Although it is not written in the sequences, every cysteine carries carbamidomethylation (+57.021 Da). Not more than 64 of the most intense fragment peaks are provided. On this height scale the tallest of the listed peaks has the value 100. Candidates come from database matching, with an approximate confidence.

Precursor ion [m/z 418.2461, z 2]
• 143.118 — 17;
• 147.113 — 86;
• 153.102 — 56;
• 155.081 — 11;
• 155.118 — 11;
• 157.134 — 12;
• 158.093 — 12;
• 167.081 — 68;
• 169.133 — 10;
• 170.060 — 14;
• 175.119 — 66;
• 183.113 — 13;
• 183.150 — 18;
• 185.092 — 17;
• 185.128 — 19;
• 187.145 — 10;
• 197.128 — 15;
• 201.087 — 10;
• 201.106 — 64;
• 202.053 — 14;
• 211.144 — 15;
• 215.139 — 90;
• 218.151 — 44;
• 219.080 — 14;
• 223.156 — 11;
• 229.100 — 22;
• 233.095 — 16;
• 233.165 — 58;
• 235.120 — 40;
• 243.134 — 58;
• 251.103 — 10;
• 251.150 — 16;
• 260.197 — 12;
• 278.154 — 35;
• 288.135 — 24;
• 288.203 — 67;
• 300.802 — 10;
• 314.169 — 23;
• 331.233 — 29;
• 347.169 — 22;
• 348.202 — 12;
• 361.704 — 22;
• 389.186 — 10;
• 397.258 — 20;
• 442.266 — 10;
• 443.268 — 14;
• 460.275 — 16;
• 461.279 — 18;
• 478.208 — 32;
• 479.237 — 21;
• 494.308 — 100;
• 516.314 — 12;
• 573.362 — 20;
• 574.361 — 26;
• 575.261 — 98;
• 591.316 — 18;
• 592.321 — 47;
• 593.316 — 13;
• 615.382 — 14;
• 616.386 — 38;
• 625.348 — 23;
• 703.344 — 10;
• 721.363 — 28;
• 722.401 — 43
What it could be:
1. LPMPHLK, 0.95
2. LPMPHIK, 0.05
Mass alone cannot separate the I and L versions.
Modified residues: none; Chemical formula: C39H66N10O8S; Monoisotopic mass: 834.4786 Da; Bond coverage: 6 of 6; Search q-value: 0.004; Residues the ladder does not order: none
Peak assignments (best match):
m/z 494.31: y4
m/z 147.11: y1
m/z 722.40: y6
m/z 625.35: y5
m/z 361.70: y6++
m/z 397.26: y3
m/z 183.15: a2
m/z 211.14: b2
m/z 260.20: y2

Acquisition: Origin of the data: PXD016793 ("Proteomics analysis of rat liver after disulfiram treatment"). Species of origin: Rattus norvegicus. Sample details: strain: Sprague-Dawley; material: liver; treatment: disulfiram; dose: 100 mg/kg body weight; medium: standard diet; time: 12 weeks. Proteins were cut into peptides with trypsin. Fragmentation by HCD; spectra measured on Q Exactive.